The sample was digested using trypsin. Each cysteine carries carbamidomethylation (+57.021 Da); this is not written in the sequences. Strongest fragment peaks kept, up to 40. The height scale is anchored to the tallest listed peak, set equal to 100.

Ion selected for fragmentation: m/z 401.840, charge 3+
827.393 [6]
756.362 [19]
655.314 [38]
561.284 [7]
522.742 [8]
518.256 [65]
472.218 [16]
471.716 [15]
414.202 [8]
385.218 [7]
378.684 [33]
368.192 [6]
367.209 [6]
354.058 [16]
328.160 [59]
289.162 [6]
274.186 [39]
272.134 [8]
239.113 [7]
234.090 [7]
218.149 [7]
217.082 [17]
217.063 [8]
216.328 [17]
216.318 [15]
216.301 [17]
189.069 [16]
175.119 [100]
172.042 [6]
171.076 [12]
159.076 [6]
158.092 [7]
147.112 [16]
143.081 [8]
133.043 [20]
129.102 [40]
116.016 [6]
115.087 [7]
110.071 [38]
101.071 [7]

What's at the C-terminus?
The residue is arginine (R).

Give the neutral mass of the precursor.
1202.498 Da. Working: subtract the proton mass 1.00728 from the m/z, then multiply by 3.

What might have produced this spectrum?
CTDATHDEVR
Confidence in the match: 99%

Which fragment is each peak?
H immonium 110.071, a1 133.043, y1-NH3 158.092, y1 175.119, internal TD 217.082, a2 234.090, internal TH 239.113, y2 274.186, y5(2+) 328.160, y6(2+) 378.684, y3-H2O 385.218, y7(2+) 414.202, y8(2+) 471.716, y8(2+) isotope 472.218, y4 518.256, y5 655.314, y6 756.362, y7 827.393

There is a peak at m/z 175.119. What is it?
What appears at m/z 175.119 is y1, namely the last residue (R), charge 1+.